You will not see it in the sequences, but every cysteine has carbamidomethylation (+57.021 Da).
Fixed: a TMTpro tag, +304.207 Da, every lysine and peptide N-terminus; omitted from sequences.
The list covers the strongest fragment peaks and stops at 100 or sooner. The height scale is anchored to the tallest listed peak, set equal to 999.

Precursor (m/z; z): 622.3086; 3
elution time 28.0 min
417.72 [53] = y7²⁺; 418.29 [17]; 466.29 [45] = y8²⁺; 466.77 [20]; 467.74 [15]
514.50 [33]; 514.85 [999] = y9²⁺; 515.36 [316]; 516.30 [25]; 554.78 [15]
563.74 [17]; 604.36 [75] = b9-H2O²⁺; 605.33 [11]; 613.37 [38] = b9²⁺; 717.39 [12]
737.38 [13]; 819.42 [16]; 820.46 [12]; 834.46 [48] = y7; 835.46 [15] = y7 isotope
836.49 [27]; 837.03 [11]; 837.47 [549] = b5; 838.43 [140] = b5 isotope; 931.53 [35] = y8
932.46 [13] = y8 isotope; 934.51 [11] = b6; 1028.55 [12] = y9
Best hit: SSENDPPPPHEQAR
Confidence: probable
Theoretical neutral mass: 1863.9036 Da | Precursor mass error: +0.2 ppm | Intensity explained: 78% | Residues the ladder does not order: S1-D5, H10-R14

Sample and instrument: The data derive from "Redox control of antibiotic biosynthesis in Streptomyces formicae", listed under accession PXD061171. Origin (species): Streptomyces formicae. The sample: material: whole-cell biomass; medium: SFM agar; time: 5 days growth. Proteins were subjected to digestion with trypsin. Spectra were recorded on Orbitrap Eclipse using CID fragmentation. Fragment m/z values are accurate only to about 0.5.